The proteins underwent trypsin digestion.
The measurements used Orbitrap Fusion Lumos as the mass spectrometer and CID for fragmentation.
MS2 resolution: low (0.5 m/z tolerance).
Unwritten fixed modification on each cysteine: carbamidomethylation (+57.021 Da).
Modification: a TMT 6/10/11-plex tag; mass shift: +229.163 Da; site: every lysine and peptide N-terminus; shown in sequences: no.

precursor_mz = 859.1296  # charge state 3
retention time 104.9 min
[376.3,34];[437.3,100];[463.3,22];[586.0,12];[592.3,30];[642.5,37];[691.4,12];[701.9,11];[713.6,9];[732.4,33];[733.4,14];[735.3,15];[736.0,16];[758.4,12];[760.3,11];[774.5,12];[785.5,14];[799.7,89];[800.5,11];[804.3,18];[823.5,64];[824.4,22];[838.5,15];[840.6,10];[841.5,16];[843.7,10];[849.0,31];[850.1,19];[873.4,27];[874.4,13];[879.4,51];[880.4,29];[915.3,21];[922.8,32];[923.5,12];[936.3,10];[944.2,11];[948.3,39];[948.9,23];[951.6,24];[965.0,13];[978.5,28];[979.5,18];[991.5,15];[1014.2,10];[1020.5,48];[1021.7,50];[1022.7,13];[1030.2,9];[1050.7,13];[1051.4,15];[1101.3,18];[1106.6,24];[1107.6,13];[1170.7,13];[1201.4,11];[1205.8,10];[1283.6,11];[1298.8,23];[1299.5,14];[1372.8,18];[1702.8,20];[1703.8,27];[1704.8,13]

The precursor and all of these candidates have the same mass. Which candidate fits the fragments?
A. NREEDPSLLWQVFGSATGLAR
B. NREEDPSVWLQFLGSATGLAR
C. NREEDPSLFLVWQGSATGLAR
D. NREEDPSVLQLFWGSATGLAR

Candidate A. Ion matches (b and y): 19 for A, 9 for B, 11 for C and 9 for D.

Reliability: secure, 99%
Fragment annotation: b5^2+ = 437.3, b8^2+ = 586.0, b9^2+ = 642.5, y8 = 732.4, y8 13C = 733.4, b10^2+ = 735.3, b4 = 758.4, y14^2+ = 760.3, b11^2+ = 799.7, b12^2+ = 849.0, b5 = 873.4, b5 13C = 874.4, y9 = 879.4, y9 13C = 880.4, b13^2+ = 922.8, y18-H2O^2+ = 965.0, y10 = 978.5, y10 13C = 979.5, b16^2+ = 1030.2, y11 = 1106.6, y11 13C = 1107.6, b8 = 1170.7, b20^2+ = 1201.4, b9 = 1283.6, y16 = 1702.8